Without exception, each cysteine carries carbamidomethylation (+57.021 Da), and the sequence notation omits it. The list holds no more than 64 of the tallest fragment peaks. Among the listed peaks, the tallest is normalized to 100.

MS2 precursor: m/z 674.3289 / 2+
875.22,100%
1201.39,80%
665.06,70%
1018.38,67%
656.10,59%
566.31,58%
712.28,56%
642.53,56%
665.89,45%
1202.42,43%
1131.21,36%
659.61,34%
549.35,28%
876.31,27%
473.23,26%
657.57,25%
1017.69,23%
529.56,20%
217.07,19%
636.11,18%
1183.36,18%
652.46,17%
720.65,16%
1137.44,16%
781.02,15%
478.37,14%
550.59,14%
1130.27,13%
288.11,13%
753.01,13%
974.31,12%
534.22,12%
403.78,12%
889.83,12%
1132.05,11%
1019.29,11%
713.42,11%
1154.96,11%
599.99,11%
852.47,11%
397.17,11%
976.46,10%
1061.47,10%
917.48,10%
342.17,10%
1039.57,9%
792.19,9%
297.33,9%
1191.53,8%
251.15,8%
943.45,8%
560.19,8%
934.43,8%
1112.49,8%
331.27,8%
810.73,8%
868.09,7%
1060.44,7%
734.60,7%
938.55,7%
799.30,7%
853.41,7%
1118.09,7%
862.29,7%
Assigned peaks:
mz,ion
331.27,y(3) +LAK
478.37,y(4) +M[Oxidation]
549.35,y(5) +A
712.28,y(6) +Y
875.22,y(7) +Y
1018.38,y(8) +E[Methyl]
1131.21,y(9) +I
566.31,y(9)(2+)
217.07,b(2) +SE
473.23,b(4) +IE[Methyl]
636.11,b(5) +Y
799.30,b(6) +Y
1130.27,b(9) +AM[Oxidation]L
1201.39,b(10) +A
1112.49,b(9)-H2O
1183.36,b(10)-H2O
665.06,precursor-H2O(2+)
713.42,y(6) isotope
876.31,y(7) isotope
1019.29,y(8) isotope
1132.05,y(9) isotope
1202.42,b(10) isotope
Possible peptides: {"SEIE[Methyl]YYAM[Oxidation]LAK": "high"}
PTMs: methylation on E4 and oxidation on M8
Calculated monoisotopic mass: 1346.6428 Da
Precursor error: +0.3 ppm
Bonds covered: 9 of 10
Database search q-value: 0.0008
Protein: Large ribosomal subunit protein eL30 (RPL30, P62888)
Position in protein: 58-68
Taxon: Homo sapiens
Measured neutral mass: 1346.643 Da
Stretches of unproven order: S1-E2

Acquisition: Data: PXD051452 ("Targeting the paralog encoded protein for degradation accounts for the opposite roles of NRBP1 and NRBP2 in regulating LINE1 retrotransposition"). Organism(s): Homo sapiens. Recorded for this sample: strain: MCF-7; material: cells; extract: immunoprecipitate, in-gel trypsin digest. Digestion protease: trypsin. Fragment m/z values are accurate only to about 0.5.